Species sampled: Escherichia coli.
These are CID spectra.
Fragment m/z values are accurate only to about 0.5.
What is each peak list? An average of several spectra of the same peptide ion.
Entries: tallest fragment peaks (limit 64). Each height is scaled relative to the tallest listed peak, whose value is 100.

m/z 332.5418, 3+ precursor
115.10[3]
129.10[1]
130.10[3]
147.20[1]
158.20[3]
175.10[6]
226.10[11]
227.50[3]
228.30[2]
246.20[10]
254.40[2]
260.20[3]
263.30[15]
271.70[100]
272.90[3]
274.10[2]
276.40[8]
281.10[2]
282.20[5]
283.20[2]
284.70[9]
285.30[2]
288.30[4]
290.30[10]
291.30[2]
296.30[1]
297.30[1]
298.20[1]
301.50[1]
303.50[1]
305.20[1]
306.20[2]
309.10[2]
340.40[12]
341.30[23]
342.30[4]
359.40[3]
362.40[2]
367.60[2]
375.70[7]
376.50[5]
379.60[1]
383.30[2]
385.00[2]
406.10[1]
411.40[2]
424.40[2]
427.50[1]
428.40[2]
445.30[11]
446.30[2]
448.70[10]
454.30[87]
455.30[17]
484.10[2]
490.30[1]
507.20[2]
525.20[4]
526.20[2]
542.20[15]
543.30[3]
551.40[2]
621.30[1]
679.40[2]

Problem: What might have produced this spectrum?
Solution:
1. RAILPQAAR	99%

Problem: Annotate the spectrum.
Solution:
- y1, 175.10
- y2, 246.20
- y4, 445.30
- y5, 542.20
- y5++, 271.70
- y7++, 385.00
- b3, 341.30
- b4, 454.30
- b5, 551.40
- b5++, 276.40
- b6++, 340.40
- y1-NH3, 158.20
- y4 13C, 446.30
- b4 13C, 455.30
- y5 13C, 543.30

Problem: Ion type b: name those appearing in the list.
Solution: b3, b4, b5 and b6.